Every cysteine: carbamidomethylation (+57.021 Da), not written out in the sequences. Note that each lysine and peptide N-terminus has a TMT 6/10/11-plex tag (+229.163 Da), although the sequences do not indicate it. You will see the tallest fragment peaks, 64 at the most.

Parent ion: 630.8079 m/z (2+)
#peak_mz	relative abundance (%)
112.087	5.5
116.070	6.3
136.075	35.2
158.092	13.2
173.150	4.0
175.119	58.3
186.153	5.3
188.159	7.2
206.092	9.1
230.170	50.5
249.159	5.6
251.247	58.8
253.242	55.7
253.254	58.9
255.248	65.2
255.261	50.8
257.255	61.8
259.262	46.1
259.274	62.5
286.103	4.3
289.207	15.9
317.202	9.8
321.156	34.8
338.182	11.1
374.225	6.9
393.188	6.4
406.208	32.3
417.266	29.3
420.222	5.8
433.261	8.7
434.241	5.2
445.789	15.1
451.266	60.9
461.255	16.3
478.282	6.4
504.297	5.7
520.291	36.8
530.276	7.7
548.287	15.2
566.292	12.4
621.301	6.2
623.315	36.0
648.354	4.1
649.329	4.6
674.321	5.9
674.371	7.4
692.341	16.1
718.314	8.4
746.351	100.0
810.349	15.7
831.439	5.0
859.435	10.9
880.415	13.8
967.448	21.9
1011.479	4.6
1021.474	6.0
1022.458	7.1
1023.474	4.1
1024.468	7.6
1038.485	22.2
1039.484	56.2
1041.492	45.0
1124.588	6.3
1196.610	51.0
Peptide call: SGSSM[+15.9949]DIYR - near certain
Formula: C49[13C]4H86N13[15N]O19S
Species: Mytilus galloprovincialis
Stretches of unproven order: none
Matched peaks: 175.119 y1, 338.182 y2, 451.266 y3, 566.292 y4, 317.202 b1, 374.225 b2, 461.255 b3, 548.287 b4, 810.349 b6, 158.092 y1-NH3, 321.156 y2-NH3, 434.241 y3-NH3, 649.329 y5-CH4SO, 880.415 y8-CH4SO, 530.276 b4-H2O, 746.351 b6-CH4SO, 859.435 b7-CH4SO, 289.207 a1, 433.261 a3, 520.291 a4, 112.087 immonium R-NH3, 136.075 immonium Y, 230.170 whole tag

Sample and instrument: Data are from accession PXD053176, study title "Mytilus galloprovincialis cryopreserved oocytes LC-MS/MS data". Sample source (organism): Mytilus galloprovincialis. Conditions of this sample: material: oocytes; multiplexed conditions: seawater control, DMSO 1.5 M, ethylene glycol 1.5 M, each cryoprotectant with flash freezing or monitored slow freezing; fraction: 3. Proteolysis: trypsin. The mass spectrometer was LTQ Orbitrap Elite.